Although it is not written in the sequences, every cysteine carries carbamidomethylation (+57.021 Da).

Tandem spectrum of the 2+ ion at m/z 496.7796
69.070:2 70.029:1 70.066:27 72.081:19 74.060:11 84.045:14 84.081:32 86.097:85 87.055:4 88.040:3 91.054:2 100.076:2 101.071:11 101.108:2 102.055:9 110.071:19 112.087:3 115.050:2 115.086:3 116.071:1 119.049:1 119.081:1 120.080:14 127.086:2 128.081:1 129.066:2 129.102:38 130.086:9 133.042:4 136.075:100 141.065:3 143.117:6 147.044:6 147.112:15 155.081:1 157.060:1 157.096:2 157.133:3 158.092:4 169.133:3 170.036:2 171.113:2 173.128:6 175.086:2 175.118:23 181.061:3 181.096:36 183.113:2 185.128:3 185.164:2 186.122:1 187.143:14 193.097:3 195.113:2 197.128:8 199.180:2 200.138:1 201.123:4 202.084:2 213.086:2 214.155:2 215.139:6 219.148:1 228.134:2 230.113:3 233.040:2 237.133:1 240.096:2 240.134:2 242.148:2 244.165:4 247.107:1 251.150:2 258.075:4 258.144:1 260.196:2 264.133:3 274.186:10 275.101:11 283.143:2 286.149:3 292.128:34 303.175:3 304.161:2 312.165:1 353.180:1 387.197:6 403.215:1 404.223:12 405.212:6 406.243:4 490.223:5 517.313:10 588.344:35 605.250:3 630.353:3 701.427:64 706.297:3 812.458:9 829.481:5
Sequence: YQLAITQR (prob. 99%)
PTMs: none
Calculated monoisotopic mass: 991.5451 Da
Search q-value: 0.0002
Stretches of unproven order: A4-I5
Marked peaks: 74.060 (imm(T)) | 84.045 (imm(Q-NH3)) | 86.097 (imm(L/I)) | 101.071 (imm(Q)) | 112.087 (imm(R-NH3)) | 136.075 (imm(Y)) | 157.133 (internal-LA-CO) | 158.092 (y1-NH3) | 175.118 (y1) | 185.128 (internal-LA) | 187.143 (internal-IT-CO) | 197.128 (internal-IT-H2O) | 214.155 (internal-QL-CO) | 215.139 (internal-IT) | 230.113 (internal-TQ) | 242.148 (internal-QL) | 264.133 (a2) | 275.101 (b2-NH3) | 286.149 (y2-NH3) | 292.128 (b2) | 303.175 (y2) | 387.197 (b3-H2O) | 404.223 (y3) | 405.212 (b3) | 406.243 (y7-H2O++) | 588.344 (y5) | 701.427 (y6) | 812.458 (y7-NH3) | 829.481 (y7)

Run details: Digestion was done with trypsin.